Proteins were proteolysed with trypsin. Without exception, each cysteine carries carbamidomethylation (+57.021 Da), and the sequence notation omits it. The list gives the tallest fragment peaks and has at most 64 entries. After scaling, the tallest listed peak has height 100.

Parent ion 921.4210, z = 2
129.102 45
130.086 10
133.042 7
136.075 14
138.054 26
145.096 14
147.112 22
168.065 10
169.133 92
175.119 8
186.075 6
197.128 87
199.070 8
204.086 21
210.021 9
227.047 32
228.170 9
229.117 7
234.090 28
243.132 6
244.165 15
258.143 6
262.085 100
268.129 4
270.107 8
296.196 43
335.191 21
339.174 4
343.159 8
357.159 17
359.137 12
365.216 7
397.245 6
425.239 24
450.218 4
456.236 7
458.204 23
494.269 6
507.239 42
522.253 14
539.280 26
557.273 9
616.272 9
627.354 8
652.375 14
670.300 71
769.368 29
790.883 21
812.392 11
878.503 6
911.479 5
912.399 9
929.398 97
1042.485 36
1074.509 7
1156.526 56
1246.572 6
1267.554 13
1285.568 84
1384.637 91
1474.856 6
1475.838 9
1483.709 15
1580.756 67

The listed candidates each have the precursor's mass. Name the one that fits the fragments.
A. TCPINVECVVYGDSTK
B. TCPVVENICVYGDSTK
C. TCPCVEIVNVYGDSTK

TCPVVENICVYGDSTK, labeled B. Matched b and y ions stand at 11 for A, 18 for B and 11 for C.

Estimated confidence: almost certain
Ions assigned: 129.10 = y1-H2O, 130.09 = y1-NH3, 133.04 = imm C(cam), 136.08 = imm Y, 147.11 = y1, 169.13 = internal-PV-CO, 197.13 = internal-PV, 229.12 = internal-VE, 234.09 = a2, 262.09 = b2, 296.20 = internal-PVV, 335.19 = y3, 343.16 = internal-VEN, 357.16 = internal-CPV, 359.14 = b3, 425.24 = internal-PVVE, 450.22 = y4, 458.20 = b4, 507.24 = y5, 539.28 = internal-PVVEN, 557.27 = b5, 670.30 = y6, 769.37 = y7, 790.88 = y14++, 929.40 = y8, 1042.49 = y9, 1156.53 = y10, 1267.55 = y11-H2O, 1285.57 = y11, 1384.64 = y12, 1483.71 = y13, 1580.76 = y14